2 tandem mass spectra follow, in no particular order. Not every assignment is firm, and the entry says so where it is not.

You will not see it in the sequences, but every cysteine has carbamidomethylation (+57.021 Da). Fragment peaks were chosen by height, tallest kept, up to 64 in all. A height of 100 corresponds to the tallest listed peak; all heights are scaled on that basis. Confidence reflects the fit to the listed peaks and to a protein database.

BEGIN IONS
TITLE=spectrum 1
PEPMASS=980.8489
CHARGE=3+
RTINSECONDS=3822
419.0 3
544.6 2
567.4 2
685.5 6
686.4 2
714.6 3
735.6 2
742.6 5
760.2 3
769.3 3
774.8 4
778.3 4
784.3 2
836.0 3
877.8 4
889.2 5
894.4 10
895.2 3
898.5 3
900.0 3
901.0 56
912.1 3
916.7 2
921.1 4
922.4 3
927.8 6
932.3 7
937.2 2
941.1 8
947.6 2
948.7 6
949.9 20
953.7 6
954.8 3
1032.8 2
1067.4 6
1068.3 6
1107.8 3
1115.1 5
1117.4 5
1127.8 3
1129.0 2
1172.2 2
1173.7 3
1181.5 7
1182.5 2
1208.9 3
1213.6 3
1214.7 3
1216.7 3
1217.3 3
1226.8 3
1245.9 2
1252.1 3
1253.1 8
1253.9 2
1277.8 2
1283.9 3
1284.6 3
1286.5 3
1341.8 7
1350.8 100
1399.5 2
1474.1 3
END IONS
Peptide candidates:
  LKPVAAEVYEHTEGSTTSYYAVAVVKK 90%
Mods: none
Chemical formula: C134H210N32O42
Error: -1.1 ppm
Intensity explained: 6%
Fragment annotation: y7 = 714.6, y10 = 1127.8, y17^2 = 921.1, y22^2 = 1216.7, y25-18^3 = 894.4

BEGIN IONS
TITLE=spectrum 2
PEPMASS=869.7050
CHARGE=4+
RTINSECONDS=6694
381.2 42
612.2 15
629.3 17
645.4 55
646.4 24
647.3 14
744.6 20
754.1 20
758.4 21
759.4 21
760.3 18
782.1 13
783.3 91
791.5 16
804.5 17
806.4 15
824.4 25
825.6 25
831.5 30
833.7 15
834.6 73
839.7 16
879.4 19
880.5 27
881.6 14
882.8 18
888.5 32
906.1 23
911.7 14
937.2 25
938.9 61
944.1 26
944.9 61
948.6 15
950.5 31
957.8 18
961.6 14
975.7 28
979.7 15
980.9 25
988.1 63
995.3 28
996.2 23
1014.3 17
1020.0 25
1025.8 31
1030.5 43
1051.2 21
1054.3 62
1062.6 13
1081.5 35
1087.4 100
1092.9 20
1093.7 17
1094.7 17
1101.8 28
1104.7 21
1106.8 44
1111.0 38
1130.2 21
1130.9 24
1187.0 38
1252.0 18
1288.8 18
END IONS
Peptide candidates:
  SAGWNIPIGTLLHRGAIEWEGIESGSVEQAVAK 50%
  SAGWNIPIGTLIHRGAIEWEGIESGSVEQAVAK 50%
The I/L forms fit the peaks equally well.
Fragment annotation, taking the likeliest candidate: y6 = 645.4, y7 = 744.6, y8 = 831.5, y9 = 888.5, y10 = 975.7, y11 = 1104.7, y29^3 = 1025.8, y31^3 = 1106.8, b6 = 629.3, b18^2 = 944.1, b20^2 = 1101.8, b21^2 = 1130.2, b22^2 = 1187.0, b23^3 = 834.6, b25^3 = 882.8, b27^3 = 944.9, b29^3 = 1030.5, b30^3 = 1054.3, b32^3 = 1111.0, b9-17 or b17^2 = 879.4, y6 isotope = 646.4

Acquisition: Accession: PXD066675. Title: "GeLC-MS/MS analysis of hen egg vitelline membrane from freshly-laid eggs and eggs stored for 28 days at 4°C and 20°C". The sample derives from Gallus gallus. The study asks how the proteome of the hen egg vitelline membrane changes during 28 days of egg storage at 4 °C and at 20 °C. Membranes from freshly laid eggs and from stored eggs were pooled (six pools of four eggs per condition) and analysed by label-free GeLC-MS/MS in technical triplicate. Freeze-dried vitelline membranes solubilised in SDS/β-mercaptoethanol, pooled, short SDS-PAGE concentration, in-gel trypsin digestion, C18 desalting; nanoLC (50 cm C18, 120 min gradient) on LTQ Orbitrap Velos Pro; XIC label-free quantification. Enzyme used for proteolysis: trypsin. Acquired on LTQ Orbitrap Velos. Fragment masses are of low resolution, good to about 0.5 m/z.